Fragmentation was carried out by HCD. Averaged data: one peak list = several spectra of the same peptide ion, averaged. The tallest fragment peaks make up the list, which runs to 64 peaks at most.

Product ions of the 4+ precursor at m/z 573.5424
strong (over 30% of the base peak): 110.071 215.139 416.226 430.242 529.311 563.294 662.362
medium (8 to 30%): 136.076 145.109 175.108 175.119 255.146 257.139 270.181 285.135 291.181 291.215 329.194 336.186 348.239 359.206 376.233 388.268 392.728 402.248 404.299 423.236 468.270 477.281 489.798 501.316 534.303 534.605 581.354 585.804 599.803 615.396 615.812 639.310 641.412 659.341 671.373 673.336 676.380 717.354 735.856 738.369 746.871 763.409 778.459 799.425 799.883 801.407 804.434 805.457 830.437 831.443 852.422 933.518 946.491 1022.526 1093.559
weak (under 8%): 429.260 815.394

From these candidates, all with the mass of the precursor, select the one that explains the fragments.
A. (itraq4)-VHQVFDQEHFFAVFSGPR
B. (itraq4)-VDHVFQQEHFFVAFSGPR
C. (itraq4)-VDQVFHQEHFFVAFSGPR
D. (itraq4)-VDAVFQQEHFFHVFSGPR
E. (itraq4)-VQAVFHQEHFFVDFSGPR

Choice D, (itraq4)-VDAVFQQEHFFHVFSGPR. Matches (b and y ions) = 7 for A, 5 for B, 5 for C, 18 for D and 4 for E.

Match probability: 99%
Fragment assignments:
110.071	imm. H
145.109	tag ion
175.119	y1
255.146	y2-NH3
257.139	int HF-CO
285.135	int HF
329.194	y3
359.206	b2
402.248	a3
416.226	y4
430.242	b3
501.316	a4
529.311	b4
563.294	y5
599.803	b9(2+)
615.812	y10(2+)
662.362	y6
673.336	b10(2+)
676.380	b5
735.856	y12-NH3(2+)
746.871	b11(2+)
799.425	y7
799.883	y13-NH3(2+)
804.434	b6
815.394	b12(2+)
946.491	y8
1093.559	y9